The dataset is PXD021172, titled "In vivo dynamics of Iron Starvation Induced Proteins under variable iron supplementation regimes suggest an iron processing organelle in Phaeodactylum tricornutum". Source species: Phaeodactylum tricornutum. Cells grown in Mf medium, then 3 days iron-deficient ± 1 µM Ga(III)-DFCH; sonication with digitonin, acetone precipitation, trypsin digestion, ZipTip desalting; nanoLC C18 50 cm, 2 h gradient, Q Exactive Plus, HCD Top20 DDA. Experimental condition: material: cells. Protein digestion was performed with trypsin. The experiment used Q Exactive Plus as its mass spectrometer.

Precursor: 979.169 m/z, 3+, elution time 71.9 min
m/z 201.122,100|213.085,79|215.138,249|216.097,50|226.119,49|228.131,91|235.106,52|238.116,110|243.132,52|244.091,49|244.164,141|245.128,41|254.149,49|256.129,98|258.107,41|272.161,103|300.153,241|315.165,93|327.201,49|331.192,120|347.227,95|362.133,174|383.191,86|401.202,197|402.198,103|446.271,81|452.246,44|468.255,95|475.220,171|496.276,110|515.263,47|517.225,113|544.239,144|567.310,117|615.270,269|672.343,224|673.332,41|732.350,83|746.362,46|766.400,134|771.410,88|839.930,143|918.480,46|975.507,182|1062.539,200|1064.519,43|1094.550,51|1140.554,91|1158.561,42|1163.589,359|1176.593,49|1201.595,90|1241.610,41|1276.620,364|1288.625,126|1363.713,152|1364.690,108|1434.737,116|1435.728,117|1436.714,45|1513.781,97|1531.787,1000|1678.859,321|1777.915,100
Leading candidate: TIGELAGVDSSQVFPASITSGFVGFHSPK, firm, 99%
Mods: none
Chemical formula: C133H203N33O42
Calculated mass: 2934.4763 Da
Bonds covered: 17 of 28
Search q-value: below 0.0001
Source protein: RRM domain-containing protein (PHATRDRAFT_42754, B7FPE9)
Residues: 427-455
Organism: Phaeodactylum tricornutum
Precursor neutral mass: 2934.485 Da
Stretches of unproven order: T1-I2, L5-Q12, S17-I18, G24-F25, P28-K29
Assignments:
m/z 201.122,100 internal-SI|213.085,79 unknown|215.138,249 b2|216.097,50 internal-SQ|226.119,49 y4-NH3++|228.131,91 unknown|235.106,52 unknown|238.116,110 unknown|243.132,52 internal-EL|244.091,49 unknown|244.164,141 y2|245.128,41 internal-FP|254.149,49 b3-H2O|256.129,98 internal-PAS|258.107,41 unknown|272.161,103 b3|300.153,241 internal-IGE|315.165,93 internal-SQV|327.201,49 unknown|331.192,120 y3|347.227,95 unknown|362.133,174 unknown|383.191,86 b4-H2O|401.202,197 b4|402.198,103 internal-SSQV|446.271,81 unknown|452.246,44 unknown|468.255,95 y4|475.220,171 unknown|496.276,110 b5-H2O|515.263,47 unknown|517.225,113 unknown|544.239,144 unknown|567.310,117 b6-H2O|615.270,269 unknown|672.343,224 y6|673.332,41 unknown|732.350,83 unknown|746.362,46 unknown|766.400,134 y15++|771.410,88 y7|839.930,143 y16++|918.480,46 y8|975.507,182 y9|1062.539,200 y10|1064.519,43 unknown|1094.550,51 unknown|1140.554,91 b12-H2O|1158.561,42 b12|1163.589,359 y11|1176.593,49 unknown|1201.595,90 unknown|1241.610,41 unknown|1276.620,364 unknown|1288.625,126 unknown|1363.713,152 y13|1364.690,108 unknown|1434.737,116 y14|1435.728,117 y14 M+1|1436.714,45 unknown|1513.781,97 y15-H2O|1531.787,1000 y15|1678.859,321 y16|1777.915,100 y17